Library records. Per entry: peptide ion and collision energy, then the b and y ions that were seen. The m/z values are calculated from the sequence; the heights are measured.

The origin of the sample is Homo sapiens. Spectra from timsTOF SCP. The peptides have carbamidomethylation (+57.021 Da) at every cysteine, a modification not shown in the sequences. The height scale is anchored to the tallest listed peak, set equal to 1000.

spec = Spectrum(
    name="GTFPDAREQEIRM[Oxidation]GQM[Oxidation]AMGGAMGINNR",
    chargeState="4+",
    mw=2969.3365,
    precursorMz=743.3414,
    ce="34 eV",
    moz=np.array([1020.471,975.943,920.426,889.431,866.907,832.409,745.363,704.351,573.310,516.289,445.219,403.205,403.198,352.679]),
    rel=np.array([635,730,661,374,922,644,748,722,991,443,705,809,948,1000]),
    assignment=["y(10)","b(17)++","y(17)++","y(9)","b(15)++","y(8)","b(7)","y(6)","y(5)","y(4)","y(9)++","y(3)","b(4)","y(6)++"]
)

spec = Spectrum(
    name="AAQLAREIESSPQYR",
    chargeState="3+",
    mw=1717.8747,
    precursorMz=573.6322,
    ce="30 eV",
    moz=np.array([982.532,866.400,853.489,824.426,788.908,740.405,737.358,724.878,668.336,650.326,632.818,611.362,563.294,491.769,466.241,427.248,384.224,369.182,338.182,306.185,282.150]),
    rel=np.array([457,231,447,452,534,43,341,529,1000,457,486,423,548,529,519,553,414,567,461,558,457]),
    assignment=["b(9)","y(7)","b(8)","y(14)++","y(13)++","b(7)","y(6)","y(12)++","y(11)++","y(5)","y(10)++","b(6)","y(4)","b(9)++","y(3)","b(8)++","b(4)","y(6)++","y(2)","b(6)++","y(4)++"]
)

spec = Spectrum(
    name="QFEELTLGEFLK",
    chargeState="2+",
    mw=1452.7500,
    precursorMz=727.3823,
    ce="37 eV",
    moz=np.array([1325.699,920.545,918.457,807.461,706.413,593.329,407.265,405.177]),
    rel=np.array([922,534,913,728,952,1000,767,476]),
    assignment=["y(11)","y(8)","b(8)","y(7)","y(6)","y(5)","y(3)","b(3)"]
)

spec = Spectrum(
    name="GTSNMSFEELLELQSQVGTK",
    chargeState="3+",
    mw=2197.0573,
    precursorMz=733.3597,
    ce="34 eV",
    moz=np.array([1215.694,1209.546,1102.610,1096.462,989.526,983.378,860.484,854.335,810.928,747.400,725.292,619.341,578.224,551.809,532.309,495.267,491.192,404.250,374.203,360.151,305.182]),
    rel=np.array([167,225,558,92,883,1000,567,775,608,900,292,725,675,850,850,700,658,575,317,583,675]),
    assignment=["y(11)","b(11)","y(10)","b(10)","y(9)","b(9)","y(8)","b(8)","y(14)++","y(7)","b(7)","y(6)","b(6)","y(10)++","y(5)","y(9)++","b(5)","y(4)","y(7)++","b(4)","y(3)"]
)

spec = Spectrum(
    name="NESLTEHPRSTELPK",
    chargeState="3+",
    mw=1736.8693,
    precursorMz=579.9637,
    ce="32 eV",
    moz=np.array([927.526,812.420,811.358,747.899,747.863,704.383,674.299,647.841,597.317,587.340,532.796,464.267,357.250,331.125,244.166,244.093]),
    rel=np.array([515,543,315,524,427,451,117,840,398,597,1000,641,330,466,320,112]),
    assignment=["y(8)","y(14)++","b(7)","y(13)++","b(13)++","y(12)++","b(6)","y(11)++","y(10)++","y(5)","y(9)++","y(8)++","y(3)","b(3)","y(2)","b(2)"]
)

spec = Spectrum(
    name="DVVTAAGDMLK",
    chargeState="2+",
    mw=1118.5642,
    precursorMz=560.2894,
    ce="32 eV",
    moz=np.array([905.476,806.408,729.341,705.360,634.323,563.286,506.264,486.256,415.219,391.237,314.171,260.197,215.103]),
    rel=np.array([162,1000,295,71,313,346,295,359,189,232,298,268,270]),
    assignment=["y(9)","y(8)","b(8)","y(7)","y(6)","y(5)","y(4)","b(5)","b(4)","y(3)","b(3)","y(2)","b(2)"]
)

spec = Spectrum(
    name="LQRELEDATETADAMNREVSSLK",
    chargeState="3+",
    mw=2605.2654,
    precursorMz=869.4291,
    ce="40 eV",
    moz=np.array([1230.587,1056.532,955.484,932.516,884.447,818.473,772.365,769.420,679.333,662.372,643.815,567.800,533.329,434.261,398.251,347.229,260.197]),
    rel=np.array([592,544,632,544,920,400,880,760,984,1000,920,712,648,480,736,848,920]),
    assignment=["b(22)++","b(9)","b(8)","y(8)","b(7)","y(7)","b(14)++","b(6)","b(12)++","y(6)","b(11)++","y(10)++","y(5)","y(4)","b(3)","y(3)","y(2)"]
)

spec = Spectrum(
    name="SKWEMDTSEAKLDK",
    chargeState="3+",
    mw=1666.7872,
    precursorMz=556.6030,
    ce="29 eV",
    moz=np.array([1137.546,1006.505,891.478,790.430,777.324,761.348,726.837,662.297,574.356,569.276,531.256,503.319,446.243,402.214,395.719,262.140]),
    rel=np.array([273,141,641,680,500,812,914,773,531,648,164,78,836,305,1000,664]),
    assignment=["y(10)","y(9)","y(8)","y(7)","b(6)","b(13)++","y(12)++","b(5)","y(5)","y(10)++","b(4)","y(4)","y(8)++","b(3)","y(7)++","y(2)"]
)

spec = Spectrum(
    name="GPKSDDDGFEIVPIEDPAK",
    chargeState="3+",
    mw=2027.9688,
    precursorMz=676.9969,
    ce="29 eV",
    moz=np.array([1048.422,981.562,919.379,868.477,769.409,672.356,630.791,600.262,581.257,559.272,524.715,460.193,434.742,386.659,385.208,315.203]),
    rel=np.array([528,296,542,246,845,380,627,521,958,303,1000,613,916,930,838,63]),
    assignment=["b(10)","y(9)","b(9)","y(8)","y(7)","y(6)","b(12)++","b(6)","b(11)++","y(5)","b(10)++","b(9)++","y(8)++","b(8)++","y(7)++","y(3)"]
)

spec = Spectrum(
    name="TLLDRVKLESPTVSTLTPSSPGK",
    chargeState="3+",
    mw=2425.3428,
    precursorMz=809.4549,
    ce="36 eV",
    moz=np.array([1271.684,1073.584,1050.071,974.515,887.483,877.507,826.515,786.436,744.383,726.925,698.420,679.862,677.390,673.352,599.351,578.340,572.304,470.303,444.245,388.219,301.187]),
    rel=np.array([208,592,72,520,336,504,216,736,704,544,512,688,944,648,408,1000,696,872,1000,840,528]),
    assignment=["y(13)","y(11)","y(20)++","y(10)","y(9)","b(16)++","b(7)","y(8)","y(15)++","b(13)++","b(6)","y(14)++","b(12)++","y(7)","b(5)","b(10)++","y(6)","b(8)++","y(9)++","y(4)","y(3)"]
)

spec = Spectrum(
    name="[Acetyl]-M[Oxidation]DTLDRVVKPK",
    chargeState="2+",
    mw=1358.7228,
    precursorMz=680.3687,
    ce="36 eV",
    moz=np.array([1116.572,1055.657,988.477,889.408,841.525,790.340,726.498,406.128,372.261,244.166]),
    rel=np.array([273,500,197,606,568,530,492,599,568,1000]),
    assignment=["b(9)","y(9)","b(8)","b(7)","y(7)","b(6)","y(6)","b(3)","y(3)","y(2)"]
)

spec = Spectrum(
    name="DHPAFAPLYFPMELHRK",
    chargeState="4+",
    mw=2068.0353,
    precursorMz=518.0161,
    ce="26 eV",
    moz=np.array([910.493,813.440,682.399,667.358,639.289,610.816,568.251,553.357,529.284,455.750,421.183,350.146]),
    rel=np.array([143,586,414,459,368,737,947,797,677,880,564,1000]),
    assignment=["y(7)","y(6)","y(5)","y(10)++","b(6)","y(9)++","b(5)","y(4)","y(8)++","y(7)++","b(4)","b(3)"]
)

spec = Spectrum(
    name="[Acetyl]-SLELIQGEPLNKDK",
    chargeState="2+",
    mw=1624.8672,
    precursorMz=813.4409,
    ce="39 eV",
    moz=np.array([1254.705,1141.621,1028.537,900.479,726.403,598.345,485.261,372.177]),
    rel=np.array([504,147,520,349,574,1000,395,915]),
    assignment=["y(11)","y(10)","y(9)","y(8)","b(6)","b(5)","b(4)","b(3)"]
)